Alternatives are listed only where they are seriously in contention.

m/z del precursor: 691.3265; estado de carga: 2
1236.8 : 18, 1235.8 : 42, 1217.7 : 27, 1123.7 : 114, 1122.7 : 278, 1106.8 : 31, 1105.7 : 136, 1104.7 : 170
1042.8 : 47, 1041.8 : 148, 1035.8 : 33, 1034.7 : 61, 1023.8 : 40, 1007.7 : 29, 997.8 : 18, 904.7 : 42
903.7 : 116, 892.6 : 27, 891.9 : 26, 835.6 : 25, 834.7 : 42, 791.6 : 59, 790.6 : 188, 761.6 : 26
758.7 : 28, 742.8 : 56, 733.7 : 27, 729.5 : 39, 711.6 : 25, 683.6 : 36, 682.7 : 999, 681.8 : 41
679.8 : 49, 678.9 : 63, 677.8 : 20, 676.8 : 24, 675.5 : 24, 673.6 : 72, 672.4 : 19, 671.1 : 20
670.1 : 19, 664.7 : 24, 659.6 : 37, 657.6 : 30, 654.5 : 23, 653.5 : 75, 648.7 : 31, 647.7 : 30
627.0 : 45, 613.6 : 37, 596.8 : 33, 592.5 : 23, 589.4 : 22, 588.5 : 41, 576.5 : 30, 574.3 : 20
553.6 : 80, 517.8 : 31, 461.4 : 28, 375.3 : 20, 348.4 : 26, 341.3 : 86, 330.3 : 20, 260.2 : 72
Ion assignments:
375.3	y3 +DLK
653.5	y5 +YD
790.6	y6 +H
903.7	y7 +L
1034.7	y8 +M
1105.7	y9 +A
553.6	y9^2
627.0	y10^2 +F
348.4	b3 +EFA
592.5	b5 +ML
729.5	b6 +H
892.6	b7 +Y
1007.7	b8 +D
1122.7	b9 +D
330.3	b3-H2O
461.4	b4-H2O
711.6	b6-H2O
1104.7	b9-H2O
1217.7	b10-H2O
682.7	prec-H2O^2
654.5	y5+i
791.6	y6+i
904.7	y7+i
1035.8	y8+i
1106.8	y9+i
1123.7	b9+i
Match: EFAMLHYDDLK
Certainty: 99%
Mods: none
Elemental formula: C63H92N14O19S
Monoisotopic mass: 1380.6384 Da
Mass error: +0.0 ppm
Cleavages seen: 9 of 10
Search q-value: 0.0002
Precursor neutral mass: 1380.638 Da
Order not shown by the fragments: L10-K11

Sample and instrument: The origin of the sample is Selaginella moellendorffii. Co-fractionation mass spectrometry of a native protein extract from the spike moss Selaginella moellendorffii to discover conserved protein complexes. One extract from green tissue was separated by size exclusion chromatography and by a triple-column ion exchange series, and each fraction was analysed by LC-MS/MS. Protease: trypsin. Instrument of acquisition: Orbitrap Fusion Lumos. Fragments were measured at unit resolution, so match them within 0.5 m/z.